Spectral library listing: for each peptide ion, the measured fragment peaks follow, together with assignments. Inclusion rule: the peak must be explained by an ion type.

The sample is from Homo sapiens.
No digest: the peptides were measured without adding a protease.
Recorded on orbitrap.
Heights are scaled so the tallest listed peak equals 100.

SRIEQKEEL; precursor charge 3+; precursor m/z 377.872
84.0449	28	E-H2O immonium
84.0814	22	K-NH3 immonium
86.0970	100	L/I immonium
101.0715	5	Q immonium
102.0554	23	E immonium
132.1021	26	y1
227.1138	27	b2-NH3
231.0976	4	internal EE-CO
241.0820	4	internal EE-H2O
243.6376	3	b4 2+
244.1405	36	b2
259.0927	4	internal EE
329.2296	6	a3
357.2247	21	b3
458.2709	4	a4
486.2664	27	b4
492.2469	2	b8-NH3 2+
501.2574	2	y4-NH3
518.2833	7	y4
596.3140	4	b5-H2O
614.3248	33	b5
853.4501	55	b7-H2O
871.4625	23	b7
982.4952	12	b8-H2O
1000.5040	37	b8
Assignment confidence: very high, 98%

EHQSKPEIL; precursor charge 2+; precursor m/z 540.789
84.0813	13	K-NH3 immonium
86.0970	71	L/I immonium
132.1019	17	y1
227.1031	31	internal PE
239.1141	11	a2
245.1858	21	y2
249.0984	100	b2-H2O
266.1247	8	internal HQ
267.1088	93	b2
340.1870	21	internal PEI
377.1557	25	b3-H2O
395.1675	23	b3
464.1887	20	b4-H2O
471.2804	37	y4
686.4078	40	y6
796.4555	21	y7-H2O
797.4429	31	y7-NH3
814.4669	28	y7
818.3771	63	b7-H2O
931.4628	69	b8-H2O
951.5245	51	y8
Assignment confidence: very high, 99%

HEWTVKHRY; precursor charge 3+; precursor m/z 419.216
136.0760	20	Y immonium
239.1145	19	a2
249.0987	11	b2-H2O
267.1095	46	b2
302.1724	5	y4 2+
321.1566	5	y2-NH3
338.1831	13	y2
425.1939	7	a3
435.1776	11	b3-H2O
453.1891	16	b3
458.2151	12	y3-NH3
475.2422	100	y3
536.2257	28	b4-H2O
554.2369	13	b4
586.3102	10	y4-NH3
603.3374	69	y4
702.4058	20	y5
803.4530	21	y6
1100.5713	5	y8-H2O
Assignment confidence: very high, 99%

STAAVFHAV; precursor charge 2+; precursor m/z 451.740
120.0811	80	F immonium
161.0925	70	a2
171.0769	100	b2-H2O
189.0873	50	b2
189.1241	8	y2
242.1142	49	b3-H2O
242.1500	23	internal AAV
260.1245	11	b3
326.1831	82	y3
331.1625	8	b4
356.1730	31	internal FHA
384.2020	31	internal VFH
455.2408	31	y4-H2O
473.2516	32	y4
572.3205	18	y5
643.3574	26	y6
714.3982	24	y7
Assignment confidence: very high, 99%

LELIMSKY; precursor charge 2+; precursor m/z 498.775
136.0761	22	Y immonium
182.0816	8	y1
225.1238	2	b2-H2O
243.1347	100	b2
293.1506	5	y2-NH3
310.1771	34	y2
314.1540	2	internal IMS-H2O
329.1652	7	internal MSK-H2O
332.1642	4	internal IMS
338.2083	5	b3-H2O
347.1757	15	internal MSK
356.2190	20	b3
358.2169	4	internal LIM
379.1993	3	y3-H2O
397.2095	33	y3
445.2490	2	internal LIMS
510.2404	5	y4-H2O
528.2499	32	y4
623.3207	2	y5-H2O
641.3342	15	y5
754.4186	11	y6
865.4525	3	y7-H2O
883.4612	4	y7
Assignment confidence: very high, 99%